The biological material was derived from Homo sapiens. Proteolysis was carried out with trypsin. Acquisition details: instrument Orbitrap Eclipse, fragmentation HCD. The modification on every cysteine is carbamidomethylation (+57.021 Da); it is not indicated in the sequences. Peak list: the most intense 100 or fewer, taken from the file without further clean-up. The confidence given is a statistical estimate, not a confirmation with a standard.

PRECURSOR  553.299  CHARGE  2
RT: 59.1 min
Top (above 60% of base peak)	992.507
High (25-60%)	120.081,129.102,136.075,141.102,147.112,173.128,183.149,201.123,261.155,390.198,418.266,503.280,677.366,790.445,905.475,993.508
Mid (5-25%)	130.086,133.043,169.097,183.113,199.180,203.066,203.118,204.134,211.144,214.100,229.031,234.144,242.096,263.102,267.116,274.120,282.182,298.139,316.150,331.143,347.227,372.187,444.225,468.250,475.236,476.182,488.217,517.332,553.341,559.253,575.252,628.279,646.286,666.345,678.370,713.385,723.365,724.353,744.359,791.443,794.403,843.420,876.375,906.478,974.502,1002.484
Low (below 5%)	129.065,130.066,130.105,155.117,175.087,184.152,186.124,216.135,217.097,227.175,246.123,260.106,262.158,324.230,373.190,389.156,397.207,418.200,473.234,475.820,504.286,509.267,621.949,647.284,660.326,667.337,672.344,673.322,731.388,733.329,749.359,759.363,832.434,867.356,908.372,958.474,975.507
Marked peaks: [(129.10, "y1-H2O"), (130.09, "y1-NH3"), (130.11, "y1-H2O+i"), (133.04, "imm C(cam)"), (147.11, "y1"), (173.13, "a2"), (183.11, "b2-H2O"), (201.12, "b2"), (216.14, "y2-H2O"), (234.14, "y2"), (298.14, "b3-H2O"), (316.15, "b3"), (331.14, "CVA internal"), (347.23, "y3"), (373.19, "LCV internal"), (418.27, "y4"), (444.23, "LCVA internal"), (476.18, "SDLC internal"), (488.22, "DLCV internal"), (517.33, "y5"), (677.37, "y6"), (678.37, "y6+i"), (759.36, "b7"), (790.45, "y7"), (791.44, "y7+i"), (905.48, "y8"), (906.48, "y8+i"), (974.50, "y9-H2O"), (975.51, "y9-H2O+i"), (992.51, "y9"), (993.51, "y9+i")]
Assignment: ISDLCVALSK (high)
Share of listed intensity explained: 49%; Backbone bonds with an ion: 9 of 9; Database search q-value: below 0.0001; Protein: Ubiquitin carboxyl-terminal hydrolase 11 (USP11, P51784); Residues: 522-531